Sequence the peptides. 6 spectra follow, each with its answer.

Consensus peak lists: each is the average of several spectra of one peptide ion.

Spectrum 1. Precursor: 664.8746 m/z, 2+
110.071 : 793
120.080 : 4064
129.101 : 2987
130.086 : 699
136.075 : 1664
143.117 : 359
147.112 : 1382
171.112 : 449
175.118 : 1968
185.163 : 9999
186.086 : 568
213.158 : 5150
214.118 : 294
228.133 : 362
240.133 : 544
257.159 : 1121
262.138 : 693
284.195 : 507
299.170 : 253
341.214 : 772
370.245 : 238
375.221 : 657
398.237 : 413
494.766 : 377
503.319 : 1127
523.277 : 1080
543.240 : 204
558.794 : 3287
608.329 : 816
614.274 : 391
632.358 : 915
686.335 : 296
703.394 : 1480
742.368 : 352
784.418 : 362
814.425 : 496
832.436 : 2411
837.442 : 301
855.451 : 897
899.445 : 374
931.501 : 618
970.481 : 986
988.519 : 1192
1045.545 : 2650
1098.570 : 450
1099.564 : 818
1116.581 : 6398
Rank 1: LVAGGVEAEKLDK
Confidence: very strong
From protein: DNA-directed RNA polymerase subunit beta (rpoB, P0A8V2)
Marked peaks:
110.071 : 793 ?
120.080 : 4064 ?
129.101 : 2987 y1-H2O
130.086 : 699 y1-NH3
136.075 : 1664 ?
143.117 : 359 int(VA-CO)
147.112 : 1382 y1
171.112 : 449 int(VA)
175.118 : 1968 ?
185.163 : 9999 a2
186.086 : 568 int(AGG)
213.158 : 5150 b2
214.118 : 294 int(GGV)
228.133 : 362 int(VAG)
240.133 : 544 ?
257.159 : 1121 ?
262.138 : 693 y2
284.195 : 507 b3
299.170 : 253 ?
341.214 : 772 b4
370.245 : 238 a5
375.221 : 657 y3
398.237 : 413 b5
494.766 : 377 y9²⁺
503.319 : 1127 y4
523.277 : 1080 y10²⁺
543.240 : 204 ?
558.794 : 3287 y11²⁺
608.329 : 816 y12²⁺
614.274 : 391 ?
632.358 : 915 y5
686.335 : 296 ?
703.394 : 1480 y6
742.368 : 352 ?
784.418 : 362 ?
814.425 : 496 y7-H2O
832.436 : 2411 y7
837.442 : 301 ?
855.451 : 897 ?
899.445 : 374 ?
931.501 : 618 y8
970.481 : 986 ?
988.519 : 1192 y9
1045.545 : 2650 y10
1098.570 : 450 y11-H2O
1099.564 : 818 y11-NH3
1116.581 : 6398 y11

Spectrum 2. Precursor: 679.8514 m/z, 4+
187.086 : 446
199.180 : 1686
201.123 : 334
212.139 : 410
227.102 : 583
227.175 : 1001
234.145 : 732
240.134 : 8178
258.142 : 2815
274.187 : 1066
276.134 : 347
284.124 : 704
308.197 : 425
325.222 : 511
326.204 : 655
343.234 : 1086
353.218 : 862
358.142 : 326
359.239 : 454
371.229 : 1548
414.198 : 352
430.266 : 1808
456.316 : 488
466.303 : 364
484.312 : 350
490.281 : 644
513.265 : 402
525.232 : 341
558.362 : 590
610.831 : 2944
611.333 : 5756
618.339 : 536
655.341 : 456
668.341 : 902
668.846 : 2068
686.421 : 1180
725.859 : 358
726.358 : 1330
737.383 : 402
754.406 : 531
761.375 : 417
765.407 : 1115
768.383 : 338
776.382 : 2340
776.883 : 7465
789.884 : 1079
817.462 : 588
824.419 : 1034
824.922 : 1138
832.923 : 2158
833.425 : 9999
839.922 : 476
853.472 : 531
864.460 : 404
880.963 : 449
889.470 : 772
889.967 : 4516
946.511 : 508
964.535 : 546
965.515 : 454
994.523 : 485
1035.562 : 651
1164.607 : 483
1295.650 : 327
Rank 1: LQNADLVVWVGPEMEAFMQKPVSK
Confidence: strong
From protein: High-affinity zinc uptake system protein ZnuA (znuA, P39172)
Marked peaks:
187.086 : 446 ?
199.180 : 1686 ?
201.123 : 334 ?
212.139 : 410 ?
227.102 : 583 ?
227.175 : 1001 ?
234.145 : 732 y2
240.134 : 8178 ?
258.142 : 2815 ?
274.187 : 1066 ?
276.134 : 347 ?
284.124 : 704 ?
308.197 : 425 ?
325.222 : 511 ?
326.204 : 655 ?
343.234 : 1086 ?
353.218 : 862 ?
358.142 : 326 ?
359.239 : 454 ?
371.229 : 1548 ?
414.198 : 352 ?
430.266 : 1808 y4
456.316 : 488 ?
466.303 : 364 ?
484.312 : 350 ?
490.281 : 644 ?
513.265 : 402 ?
525.232 : 341 b5-NH3
558.362 : 590 y5
610.831 : 2944 ?
611.333 : 5756 ?
618.339 : 536 ?
655.341 : 456 b6
668.341 : 902 ?
668.846 : 2068 ?
686.421 : 1180 y6
725.859 : 358 ?
726.358 : 1330 ?
737.383 : 402 b7-NH3
754.406 : 531 b7
761.375 : 417 y13²⁺
765.407 : 1115 ?
768.383 : 338 ?
776.382 : 2340 ?
776.883 : 7465 ?
789.884 : 1079 y14²⁺
817.462 : 588 y7
824.419 : 1034 ?
824.922 : 1138 ?
832.923 : 2158 ?
833.425 : 9999 ?
839.922 : 476 ?
853.472 : 531 b8
864.460 : 404 ?
880.963 : 449 ?
889.470 : 772 ?
889.967 : 4516 ?
946.511 : 508 y8-H2O
964.535 : 546 y8
965.515 : 454 ?
994.523 : 485 ?
1035.562 : 651 y9
1164.607 : 483 y10
1295.650 : 327 y11

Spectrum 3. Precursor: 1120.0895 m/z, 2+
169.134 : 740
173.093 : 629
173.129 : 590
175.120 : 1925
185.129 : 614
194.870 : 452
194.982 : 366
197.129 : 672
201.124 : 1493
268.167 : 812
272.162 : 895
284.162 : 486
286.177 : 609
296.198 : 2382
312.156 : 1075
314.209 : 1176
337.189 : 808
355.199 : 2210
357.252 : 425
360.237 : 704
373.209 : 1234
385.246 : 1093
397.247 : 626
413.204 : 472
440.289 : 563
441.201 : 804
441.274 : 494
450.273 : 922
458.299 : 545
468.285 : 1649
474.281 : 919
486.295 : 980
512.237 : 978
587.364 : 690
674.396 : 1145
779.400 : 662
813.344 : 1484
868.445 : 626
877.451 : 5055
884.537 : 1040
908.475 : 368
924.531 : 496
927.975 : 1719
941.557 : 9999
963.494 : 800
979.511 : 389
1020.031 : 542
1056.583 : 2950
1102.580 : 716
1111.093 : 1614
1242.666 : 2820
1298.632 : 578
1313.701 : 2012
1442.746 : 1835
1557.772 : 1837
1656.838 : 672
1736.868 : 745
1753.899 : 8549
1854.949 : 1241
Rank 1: LSLATPVDEAWDGPLSLNGKR
Confidence: very strong
From protein: ATP phosphoribosyltransferase (hisG, P60757)
Marked peaks:
169.134 : 740 int(PV-CO)
173.093 : 629 int(AT)
173.129 : 590 a2
175.120 : 1925 y1
185.129 : 614 int(LA)
194.870 : 452 ?
194.982 : 366 ?
197.129 : 672 int(PV)
201.124 : 1493 b2
268.167 : 812 int(GPL)
272.162 : 895 int(SLA)
284.162 : 486 ?
286.177 : 609 int(LAT)
296.198 : 2382 b3-H2O
312.156 : 1075 int(PVD)
314.209 : 1176 b3
337.189 : 808 ?
355.199 : 2210 int(GPLS)
357.252 : 425 a4
360.237 : 704 y3
373.209 : 1234 int(SLAT)
385.246 : 1093 b4
397.247 : 626 ?
413.204 : 472 int(TPVD)
440.289 : 563 ?
441.201 : 804 int(PVDE)
441.274 : 494 ?
450.273 : 922 ?
458.299 : 545 a5
468.285 : 1649 b5-H2O
474.281 : 919 y4
486.295 : 980 b5
512.237 : 978 int(PVDEA)
587.364 : 690 y5
674.396 : 1145 y6
779.400 : 662 ?
813.344 : 1484 ?
868.445 : 626 y16-H2O²⁺
877.451 : 5055 y16²⁺
884.537 : 1040 y8
908.475 : 368 b9-H2O
924.531 : 496 y9-NH3
927.975 : 1719 y17²⁺
941.557 : 9999 y9
963.494 : 800 y18²⁺
979.511 : 389 b10-H2O
1020.031 : 542 y19²⁺
1056.583 : 2950 y10
1102.580 : 716 ?
1111.093 : 1614 prec-H2O²⁺
1242.666 : 2820 y11
1298.632 : 578 b12
1313.701 : 2012 y12
1442.746 : 1835 y13
1557.772 : 1837 y14
1656.838 : 672 y15
1736.868 : 745 y16-NH3
1753.899 : 8549 y16
1854.949 : 1241 y17

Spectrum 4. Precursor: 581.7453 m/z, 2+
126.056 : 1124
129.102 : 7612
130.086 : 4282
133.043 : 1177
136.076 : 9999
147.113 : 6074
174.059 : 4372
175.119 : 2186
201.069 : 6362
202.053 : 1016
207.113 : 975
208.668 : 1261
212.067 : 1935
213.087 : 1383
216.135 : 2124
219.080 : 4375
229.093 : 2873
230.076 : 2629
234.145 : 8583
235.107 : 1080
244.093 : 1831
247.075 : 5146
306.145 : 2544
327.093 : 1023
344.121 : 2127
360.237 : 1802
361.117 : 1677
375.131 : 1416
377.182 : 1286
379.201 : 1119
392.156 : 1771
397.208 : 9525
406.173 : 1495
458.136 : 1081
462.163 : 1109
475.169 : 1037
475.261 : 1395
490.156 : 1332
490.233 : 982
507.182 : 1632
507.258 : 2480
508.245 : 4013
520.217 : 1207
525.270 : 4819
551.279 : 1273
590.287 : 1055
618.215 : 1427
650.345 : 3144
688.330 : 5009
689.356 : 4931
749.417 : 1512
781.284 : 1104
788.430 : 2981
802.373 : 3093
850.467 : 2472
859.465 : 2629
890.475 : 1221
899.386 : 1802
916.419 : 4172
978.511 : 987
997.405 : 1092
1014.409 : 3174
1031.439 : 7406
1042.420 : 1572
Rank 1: MDNNYQYSK
Confidence: very strong
From protein: ADP-L-glycero-D-manno-heptose-6-epimerase (hldD, P67910)
Marked peaks:
126.056 : 1124 ?
129.102 : 7612 y1-H2O
130.086 : 4282 y1-NH3
133.043 : 1177 ?
136.076 : 9999 Imm-Y
147.113 : 6074 y1
174.059 : 4372 ?
175.119 : 2186 ?
201.069 : 6362 ?
202.053 : 1016 ?
207.113 : 975 ?
208.668 : 1261 ?
212.067 : 1935 ?
213.087 : 1383 ?
216.135 : 2124 y2-H2O
219.080 : 4375 a2
229.093 : 2873 int(NN)
230.076 : 2629 int(DN)
234.145 : 8583 y2
235.107 : 1080 ?
244.093 : 1831 ?
247.075 : 5146 b2
306.145 : 2544 ?
327.093 : 1023 ?
344.121 : 2127 int(DNN)
360.237 : 1802 ?
361.117 : 1677 b3
375.131 : 1416 ?
377.182 : 1286 ?
379.201 : 1119 y3-H2O
392.156 : 1771 int(NNY)
397.208 : 9525 y3
406.173 : 1495 int(NYQ)
458.136 : 1081 b4-NH3
462.163 : 1109 ?
475.169 : 1037 ?
475.261 : 1395 ?
490.156 : 1332 ?
490.233 : 982 ?
507.182 : 1632 int(DNNY)
507.258 : 2480 y4-H2O
508.245 : 4013 y4-NH3
520.217 : 1207 int(NNYQ)
525.270 : 4819 y4
551.279 : 1273 ?
590.287 : 1055 ?
618.215 : 1427 ?
650.345 : 3144 ?
688.330 : 5009 y5
689.356 : 4931 ?
749.417 : 1512 ?
781.284 : 1104 ?
788.430 : 2981 ?
802.373 : 3093 y6
850.467 : 2472 ?
859.465 : 2629 ?
890.475 : 1221 ?
899.386 : 1802 y7-NH3
916.419 : 4172 y7
978.511 : 987 ?
997.405 : 1092 ?
1014.409 : 3174 y8-NH3
1031.439 : 7406 y8
1042.420 : 1572 ?

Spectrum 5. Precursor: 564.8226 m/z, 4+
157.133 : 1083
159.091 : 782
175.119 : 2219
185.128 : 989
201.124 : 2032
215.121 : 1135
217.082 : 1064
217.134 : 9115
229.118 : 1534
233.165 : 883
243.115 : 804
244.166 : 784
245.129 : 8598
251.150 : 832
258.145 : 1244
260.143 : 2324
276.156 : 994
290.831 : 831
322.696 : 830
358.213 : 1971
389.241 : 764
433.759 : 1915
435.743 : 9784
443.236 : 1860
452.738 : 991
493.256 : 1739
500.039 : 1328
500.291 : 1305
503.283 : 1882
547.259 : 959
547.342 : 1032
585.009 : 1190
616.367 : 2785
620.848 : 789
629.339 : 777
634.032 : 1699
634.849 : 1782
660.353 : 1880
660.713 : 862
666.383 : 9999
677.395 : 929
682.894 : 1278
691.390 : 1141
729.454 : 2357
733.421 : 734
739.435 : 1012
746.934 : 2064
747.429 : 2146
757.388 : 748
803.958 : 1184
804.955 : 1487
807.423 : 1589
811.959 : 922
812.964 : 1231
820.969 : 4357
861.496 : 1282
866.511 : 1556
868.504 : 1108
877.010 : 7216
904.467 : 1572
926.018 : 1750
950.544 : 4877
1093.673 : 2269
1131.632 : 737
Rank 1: MKPFIFGARN[Deamidated]KVHIINLEK
Confidence: very strong
From protein: Small ribosomal subunit protein uS2 (rpsB, P0A7V0)
Marked peaks:
157.133 : 1083 ?
159.091 : 782 ?
175.119 : 2219 ?
185.128 : 989 ?
201.124 : 2032 ?
215.121 : 1135 ?
217.082 : 1064 ?
217.134 : 9115 int(PF-CO)
229.118 : 1534 ?
233.165 : 883 ?
243.115 : 804 b2-NH3
244.166 : 784 ?
245.129 : 8598 int(PF)
251.150 : 832 int(HI)
258.145 : 1244 y2-H2O
260.143 : 2324 b2
276.156 : 994 y2
290.831 : 831 ?
322.696 : 830 ?
358.213 : 1971 int(PFI)
389.241 : 764 y3
433.759 : 1915 y7²⁺
435.743 : 9784 ?
443.236 : 1860 ?
452.738 : 991 ?
493.256 : 1739 ?
500.039 : 1328 y17⁴⁺
500.291 : 1305 y17⁴⁺ iso1
503.283 : 1882 y4
547.259 : 959 ?
547.342 : 1032 y9²⁺
585.009 : 1190 y15³⁺
616.367 : 2785 y5
620.848 : 789 ?
629.339 : 777 ?
634.032 : 1699 y16³⁺
634.849 : 1782 ?
660.353 : 1880 ?
660.713 : 862 ?
666.383 : 9999 y17³⁺
677.395 : 929 ?
682.894 : 1278 ?
691.390 : 1141 ?
729.454 : 2357 y6
733.421 : 734 ?
739.435 : 1012 ?
746.934 : 2064 y13²⁺
747.429 : 2146 y13²⁺ iso1
757.388 : 748 ?
803.958 : 1184 ?
804.955 : 1487 ?
807.423 : 1589 ?
811.959 : 922 b14-H2O²⁺
812.964 : 1231 ?
820.969 : 4357 ?
861.496 : 1282 ?
866.511 : 1556 y7
868.504 : 1108 b15-H2O²⁺
877.010 : 7216 y15²⁺
904.467 : 1572 ?
926.018 : 1750 b16-NH3²⁺
950.544 : 4877 y16²⁺
1093.673 : 2269 y9
1131.632 : 737 ?

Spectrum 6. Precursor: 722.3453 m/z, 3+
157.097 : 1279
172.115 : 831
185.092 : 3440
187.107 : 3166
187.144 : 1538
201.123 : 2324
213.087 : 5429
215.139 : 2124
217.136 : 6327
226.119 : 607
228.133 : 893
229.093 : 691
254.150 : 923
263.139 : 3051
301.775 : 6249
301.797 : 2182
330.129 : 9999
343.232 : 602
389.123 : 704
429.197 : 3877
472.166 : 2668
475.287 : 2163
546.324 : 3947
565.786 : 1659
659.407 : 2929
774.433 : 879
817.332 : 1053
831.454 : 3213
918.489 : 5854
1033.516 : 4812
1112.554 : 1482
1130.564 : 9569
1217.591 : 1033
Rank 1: MINNC[Carbamidomethyl]TTLSPDSGDIANTLK
Confidence: strong
From protein: HTH-type transcriptional repressor ComR (comR, P75952)
Marked peaks:
157.097 : 1279 int(SP-CO)
172.115 : 831 ?
185.092 : 3440 int(SP)
187.107 : 3166 ?
187.144 : 1538 int(TL-CO)
201.123 : 2324 int(LS)
213.087 : 5429 int(PD)
215.139 : 2124 int(TL)
217.136 : 6327 a2
226.119 : 607 ?
228.133 : 893 int(IN)
229.093 : 691 int(NN)
254.150 : 923 ?
263.139 : 3051 ?
301.775 : 6249 ?
301.797 : 2182 ?
330.129 : 9999 ?
343.232 : 602 y3-H2O
389.123 : 704 int(NNC[Carbamidomethyl])
429.197 : 3877 ?
472.166 : 2668 int(PDSGD)
475.287 : 2163 y4
546.324 : 3947 y5
565.786 : 1659 y11²⁺
659.407 : 2929 y6
774.433 : 879 y7
817.332 : 1053 b7-H2O
831.454 : 3213 y8
918.489 : 5854 y9
1033.516 : 4812 y10
1112.554 : 1482 y11-H2O
1130.564 : 9569 y11
1217.591 : 1033 y12

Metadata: This one is from Escherichia coli. How were the ions fragmented? By HCD.